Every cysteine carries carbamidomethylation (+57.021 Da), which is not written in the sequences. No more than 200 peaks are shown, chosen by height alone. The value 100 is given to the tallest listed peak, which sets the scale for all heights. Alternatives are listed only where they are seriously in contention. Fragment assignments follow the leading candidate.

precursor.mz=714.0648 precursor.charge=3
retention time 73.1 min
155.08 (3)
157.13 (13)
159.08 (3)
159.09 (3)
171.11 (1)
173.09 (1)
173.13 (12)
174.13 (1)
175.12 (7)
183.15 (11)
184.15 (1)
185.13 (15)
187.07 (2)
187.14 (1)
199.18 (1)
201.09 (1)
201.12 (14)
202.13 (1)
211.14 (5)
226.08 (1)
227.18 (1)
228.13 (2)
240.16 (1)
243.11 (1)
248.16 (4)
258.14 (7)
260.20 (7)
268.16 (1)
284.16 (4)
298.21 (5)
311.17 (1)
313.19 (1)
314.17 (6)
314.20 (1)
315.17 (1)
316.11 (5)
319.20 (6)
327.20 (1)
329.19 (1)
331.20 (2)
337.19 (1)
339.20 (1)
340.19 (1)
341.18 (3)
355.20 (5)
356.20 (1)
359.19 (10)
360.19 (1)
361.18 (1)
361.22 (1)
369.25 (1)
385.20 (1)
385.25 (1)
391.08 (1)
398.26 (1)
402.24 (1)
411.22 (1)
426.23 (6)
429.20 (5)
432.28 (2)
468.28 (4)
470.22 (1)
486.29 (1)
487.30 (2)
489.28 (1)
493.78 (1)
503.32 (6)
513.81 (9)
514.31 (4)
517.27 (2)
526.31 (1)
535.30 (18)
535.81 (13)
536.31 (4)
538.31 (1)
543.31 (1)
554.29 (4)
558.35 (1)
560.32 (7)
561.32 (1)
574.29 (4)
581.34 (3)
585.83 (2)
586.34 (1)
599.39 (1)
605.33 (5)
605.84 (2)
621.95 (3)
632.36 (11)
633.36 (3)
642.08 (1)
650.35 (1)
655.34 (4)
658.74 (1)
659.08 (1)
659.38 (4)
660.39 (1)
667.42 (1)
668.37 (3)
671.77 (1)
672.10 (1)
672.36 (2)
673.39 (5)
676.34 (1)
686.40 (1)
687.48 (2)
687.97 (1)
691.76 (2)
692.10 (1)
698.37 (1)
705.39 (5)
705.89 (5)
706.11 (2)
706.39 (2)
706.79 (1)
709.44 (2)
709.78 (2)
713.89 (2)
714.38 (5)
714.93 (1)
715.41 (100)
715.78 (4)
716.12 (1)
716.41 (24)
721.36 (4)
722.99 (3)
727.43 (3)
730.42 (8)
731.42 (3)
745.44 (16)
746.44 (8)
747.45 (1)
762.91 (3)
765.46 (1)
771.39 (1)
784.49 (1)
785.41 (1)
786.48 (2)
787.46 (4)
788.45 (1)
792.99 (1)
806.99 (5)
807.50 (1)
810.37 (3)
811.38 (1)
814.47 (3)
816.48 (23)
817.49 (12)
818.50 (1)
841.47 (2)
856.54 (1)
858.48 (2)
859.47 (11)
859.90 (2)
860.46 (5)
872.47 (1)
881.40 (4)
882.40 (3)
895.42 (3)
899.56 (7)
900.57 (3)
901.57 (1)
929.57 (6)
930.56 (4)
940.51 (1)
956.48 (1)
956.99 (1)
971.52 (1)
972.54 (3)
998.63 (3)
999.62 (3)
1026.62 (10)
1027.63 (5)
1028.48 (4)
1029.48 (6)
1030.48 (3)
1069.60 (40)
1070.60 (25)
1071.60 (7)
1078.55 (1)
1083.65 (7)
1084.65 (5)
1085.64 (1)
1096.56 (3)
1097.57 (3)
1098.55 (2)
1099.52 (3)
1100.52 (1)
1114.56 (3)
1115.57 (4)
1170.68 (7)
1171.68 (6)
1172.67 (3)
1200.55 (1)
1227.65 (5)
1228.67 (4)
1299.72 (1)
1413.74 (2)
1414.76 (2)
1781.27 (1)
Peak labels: 157.13 a2 | 185.13 b2 | 248.16 y2 | 268.16 internal-GPI | 298.21 b3 | 314.17 internal-ALE | 314.20 internal-ILS | 315.17 internal-ALE isotope | 319.20 y3 | 339.20 internal-GPIA | 355.20 internal-SGPI | 356.20 internal-SGPI isotope | 385.20 internal-ALEA | 385.25 b4 | 432.28 y4 | 468.28 b5-H2O | 486.29 b5 | 503.32 y5 | 513.81 y10^2+ | 514.31 y10^2+ isotope | 585.83 y12^2+ | 586.34 y12^2+ isotope | 599.39 b6 | 632.36 y6 | 633.36 y6 isotope | 650.35 y13^2+ | 698.37 y14-H2O^2+ | 709.44 b7-H2O | 727.43 b7 | 745.44 y7 | 746.44 y7 isotope | 747.45 y7 2nd isotope | 762.91 y15-NH3^2+ | 816.48 y8 | 817.49 y8 isotope | 841.47 b8 | 929.57 y9 | 1026.62 y10 | 1027.63 y10 isotope | 1070.60 p^2+ | 1083.65 y11 | 1084.65 y11 isotope | 1085.64 y11 2nd isotope | 1096.56 b11-H2O | 1097.57 b11-H2O isotope | 1114.56 b11 | 1170.68 y12 | 1171.68 y12 isotope | 1172.67 y12 2nd isotope | 1299.72 y13 | 1413.74 y14
Interpretation: AILSTLQNESGPIALEALATK
Estimated confidence: 0.99
Mods: none; Chemical formula: C94H162N24O32; Error: -2.9 ppm; Cleavages seen: 18 of 20; From protein: Glucose-6-phosphate isomerase (pgi, P52983); Position in protein: 469-489; Taxon: Synechocystis sp.; Neutral mass: 2139.173 Da; Residues whose order the peaks leave open: A1-I2, T20-K21
Looks chimeric with: SLGTPIEAVAQSVR/2 at m/z 714.40, with 175.12 y1 | 201.12 b2 | 258.14 b3 | 359.19 b4 | 361.22 y3 | 489.28 y4 | 560.32 y5 | 659.38 y6 | 730.42 y7 | 859.47 y8 | 1069.60 y10

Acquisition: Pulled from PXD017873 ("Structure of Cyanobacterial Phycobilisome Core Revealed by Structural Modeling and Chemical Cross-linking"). The sample comes from Synechocystis sp. PCC 6803 substr. GT-S. Conditions of this sample: treatment: BS3 chemical cross-linking. Proteolysis: trypsin. Mass spectrometer: Q Exactive HF.